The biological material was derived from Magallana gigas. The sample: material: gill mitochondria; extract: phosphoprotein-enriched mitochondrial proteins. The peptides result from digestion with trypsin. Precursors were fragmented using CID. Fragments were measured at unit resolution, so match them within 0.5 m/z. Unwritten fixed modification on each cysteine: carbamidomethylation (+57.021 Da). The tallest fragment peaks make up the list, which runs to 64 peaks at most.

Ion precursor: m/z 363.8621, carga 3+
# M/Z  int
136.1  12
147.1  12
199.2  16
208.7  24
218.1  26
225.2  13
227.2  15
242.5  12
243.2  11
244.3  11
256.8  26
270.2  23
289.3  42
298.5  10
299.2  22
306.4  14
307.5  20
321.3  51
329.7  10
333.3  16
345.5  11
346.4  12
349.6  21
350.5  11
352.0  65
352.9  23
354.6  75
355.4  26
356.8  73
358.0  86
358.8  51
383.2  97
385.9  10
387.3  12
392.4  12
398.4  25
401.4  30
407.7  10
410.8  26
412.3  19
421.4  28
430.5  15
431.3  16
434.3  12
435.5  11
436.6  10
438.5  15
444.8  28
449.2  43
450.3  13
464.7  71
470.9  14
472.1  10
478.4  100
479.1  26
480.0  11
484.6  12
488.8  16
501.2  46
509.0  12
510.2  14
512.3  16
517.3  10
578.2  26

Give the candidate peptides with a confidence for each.
LRIEECAAK
Match probability: 99%

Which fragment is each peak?
b3+ 383.2, precursor-H2O+++ 358.0, y6++ 354.6, b5++ 321.3, y4+ 449.2, y3+ 289.3, b6++ 401.4, y5+ 578.2, y2+ 218.1, y7++ 410.8, b4++ 256.8, b2+ 270.2, b4+ 512.3, y8++ 488.8, y4+ M+1 450.3, y4++ 225.2, y1+ 147.1